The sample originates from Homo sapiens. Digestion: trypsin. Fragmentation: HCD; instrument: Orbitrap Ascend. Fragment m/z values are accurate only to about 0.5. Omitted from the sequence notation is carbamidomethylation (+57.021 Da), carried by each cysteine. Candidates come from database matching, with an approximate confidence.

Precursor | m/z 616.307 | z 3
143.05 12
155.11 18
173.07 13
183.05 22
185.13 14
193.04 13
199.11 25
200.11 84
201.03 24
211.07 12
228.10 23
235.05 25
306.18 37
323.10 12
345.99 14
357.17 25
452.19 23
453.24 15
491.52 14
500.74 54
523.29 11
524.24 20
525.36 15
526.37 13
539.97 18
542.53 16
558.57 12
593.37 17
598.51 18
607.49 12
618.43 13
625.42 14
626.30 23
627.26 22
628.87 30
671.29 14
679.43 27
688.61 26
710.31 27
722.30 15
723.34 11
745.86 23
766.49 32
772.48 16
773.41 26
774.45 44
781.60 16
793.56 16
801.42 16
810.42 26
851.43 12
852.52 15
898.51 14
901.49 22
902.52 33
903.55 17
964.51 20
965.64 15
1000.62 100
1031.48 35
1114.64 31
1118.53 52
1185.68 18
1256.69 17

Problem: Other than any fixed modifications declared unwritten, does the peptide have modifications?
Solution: Yes, namely a heavy SILAC label on R16.

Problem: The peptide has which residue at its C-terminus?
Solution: It is arginine (R).

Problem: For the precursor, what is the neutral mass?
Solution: Result 1845.899 Da; calc: (m/z − 1.00728) × 3.

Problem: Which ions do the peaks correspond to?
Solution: 185.13 -> y_1; 679.43 -> y_5; 766.49 -> y_6; 903.55 -> y_7; 1000.62 -> y_8; 500.74 -> y_8^2; 1114.64 -> y_9; 1185.68 -> y_10; 593.37 -> y_10^2; 1256.69 -> y_11; 628.87 -> y_11^2; 710.31 -> y_12^2; 745.86 -> y_13^2; 810.42 -> y_14^2; 228.10 -> b_2; 357.17 -> b_3; 781.60 -> b_14^2; 772.48 -> b_14-H2O^2; 200.11 -> a_2

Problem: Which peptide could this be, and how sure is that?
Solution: NLEAYAANPHSFVFTR(+10.01)
Assignment confidence: near certain, 99%

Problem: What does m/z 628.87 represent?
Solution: The peak at m/z 628.87 is assigned to y_11^2, which represents the last 11 residues (AANPHSFVFTR), charge 2+.

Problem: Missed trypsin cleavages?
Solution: Missed cleavages: none.

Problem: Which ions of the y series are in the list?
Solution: y1, y5, y6, y7, y8, y9, y10, y11, y12, y13 and y14.

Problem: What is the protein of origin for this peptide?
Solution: Suppressor of SWI4 1 homolog (PPAN, Q9NQ55), residues 21 to 36.